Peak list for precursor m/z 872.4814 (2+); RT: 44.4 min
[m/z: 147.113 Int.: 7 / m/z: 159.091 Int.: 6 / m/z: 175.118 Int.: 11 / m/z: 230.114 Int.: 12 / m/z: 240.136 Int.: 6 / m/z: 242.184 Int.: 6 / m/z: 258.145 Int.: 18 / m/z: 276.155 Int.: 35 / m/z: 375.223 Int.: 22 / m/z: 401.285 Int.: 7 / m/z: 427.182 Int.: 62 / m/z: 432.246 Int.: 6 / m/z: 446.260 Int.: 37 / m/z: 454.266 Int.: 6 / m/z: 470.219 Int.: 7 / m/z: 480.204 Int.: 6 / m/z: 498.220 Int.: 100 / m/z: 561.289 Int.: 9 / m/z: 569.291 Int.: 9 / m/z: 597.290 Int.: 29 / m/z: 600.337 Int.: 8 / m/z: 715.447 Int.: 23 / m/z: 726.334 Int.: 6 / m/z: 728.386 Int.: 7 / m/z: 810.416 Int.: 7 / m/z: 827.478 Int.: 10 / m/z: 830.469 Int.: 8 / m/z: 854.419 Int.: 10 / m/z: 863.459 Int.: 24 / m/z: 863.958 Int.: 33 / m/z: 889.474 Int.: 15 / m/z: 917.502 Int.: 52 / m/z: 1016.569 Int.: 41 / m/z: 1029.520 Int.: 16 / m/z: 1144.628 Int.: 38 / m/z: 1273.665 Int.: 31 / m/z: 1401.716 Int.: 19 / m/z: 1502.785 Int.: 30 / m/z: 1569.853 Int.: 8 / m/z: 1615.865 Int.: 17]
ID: KLTQEQVSDSQVLIR
ID confidence: high, 99%
Formula: C74H130N22O26
Calculated monoisotopic mass: 1742.9527 Da
Mass error: -2.5 ppm
Explained intensity: 48%
Bonds covered: 11 of 14
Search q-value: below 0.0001
Organism: Homo sapiens
Measured neutral mass: 1742.948 Da
Order not shown by the fragments: S10-V12
Annotated peaks: y1 175.118, y3 401.285, y6 715.447, y7 830.469, y8 917.502, y9 1016.569, y10 1144.628, y11 1273.665, y12 1401.716, y13 1502.785, y14 1615.865, b2 242.184, b5 600.337, b6 728.386, b7 827.478, b9 1029.520, b14 1569.853, b4-17 454.266, precursor-17^2+ 863.958, internal TQ 230.114

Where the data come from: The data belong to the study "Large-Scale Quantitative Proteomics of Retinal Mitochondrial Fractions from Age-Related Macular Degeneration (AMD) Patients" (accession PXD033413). Organism: Homo sapiens. Sample details: material: retinal pigment epithelium, organelle-enriched fraction; clinical group: no AMD (Minnesota Grading System stage 1). Protease: trypsin. Which instrument? Orbitrap Fusion Lumos.